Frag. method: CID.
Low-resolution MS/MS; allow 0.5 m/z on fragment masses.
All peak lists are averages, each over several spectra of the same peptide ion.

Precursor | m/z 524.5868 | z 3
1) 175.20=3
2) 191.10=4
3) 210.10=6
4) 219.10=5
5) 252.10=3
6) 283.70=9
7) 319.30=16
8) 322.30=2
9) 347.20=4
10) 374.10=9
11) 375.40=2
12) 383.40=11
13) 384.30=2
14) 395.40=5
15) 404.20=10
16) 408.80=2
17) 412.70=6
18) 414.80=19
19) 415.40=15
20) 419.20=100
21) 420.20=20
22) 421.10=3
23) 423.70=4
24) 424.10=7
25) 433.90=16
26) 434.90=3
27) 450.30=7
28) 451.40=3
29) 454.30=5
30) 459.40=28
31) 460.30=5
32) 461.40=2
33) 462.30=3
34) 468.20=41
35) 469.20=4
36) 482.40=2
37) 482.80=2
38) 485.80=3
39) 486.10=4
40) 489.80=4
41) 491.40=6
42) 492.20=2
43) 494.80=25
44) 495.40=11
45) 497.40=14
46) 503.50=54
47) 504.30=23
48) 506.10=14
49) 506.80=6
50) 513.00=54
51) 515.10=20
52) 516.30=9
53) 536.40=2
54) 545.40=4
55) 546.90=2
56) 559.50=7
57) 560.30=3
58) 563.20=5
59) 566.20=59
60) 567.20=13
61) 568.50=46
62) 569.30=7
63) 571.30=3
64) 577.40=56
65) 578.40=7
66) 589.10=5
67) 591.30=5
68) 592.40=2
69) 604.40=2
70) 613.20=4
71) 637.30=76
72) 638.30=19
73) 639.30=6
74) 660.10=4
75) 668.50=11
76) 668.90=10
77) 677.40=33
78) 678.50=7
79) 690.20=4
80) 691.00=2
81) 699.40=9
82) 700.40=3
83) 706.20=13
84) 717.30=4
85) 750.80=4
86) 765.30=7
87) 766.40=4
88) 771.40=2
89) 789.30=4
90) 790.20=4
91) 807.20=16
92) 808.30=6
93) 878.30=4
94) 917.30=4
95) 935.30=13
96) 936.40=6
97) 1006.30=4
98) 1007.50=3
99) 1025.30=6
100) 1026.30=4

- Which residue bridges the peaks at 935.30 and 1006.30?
  Between the peaks lies a gap of 71.00, matching alanine (A), for which the residue mass is 71.04.

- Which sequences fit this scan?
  {"MYRQNEIAM(+15.99)FPR": "secure, 98%"}

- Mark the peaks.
  m/z 175.20: y1
m/z 283.70: y4^2
m/z 319.30: y5^2
m/z 419.20: y3
m/z 420.20: y3 isotope
m/z 459.40: b7-H2O^2
m/z 468.20: b7^2
m/z 494.80: b8-H2O^2
m/z 497.40: y8^2
m/z 503.50: b8^2
m/z 566.20: y4
m/z 567.20: y4 isotope
m/z 568.50: b9-H2O^2
m/z 577.40: b9^2
m/z 637.30: y5
m/z 638.30: y5 isotope
m/z 699.40: b11^2
m/z 935.30: b7
m/z 936.40: b7 isotope
m/z 1006.30: b8

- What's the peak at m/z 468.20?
  m/z 468.20 is labelled b7^2, which refers to the first 7 residues (MYRQNEI), charge 2+.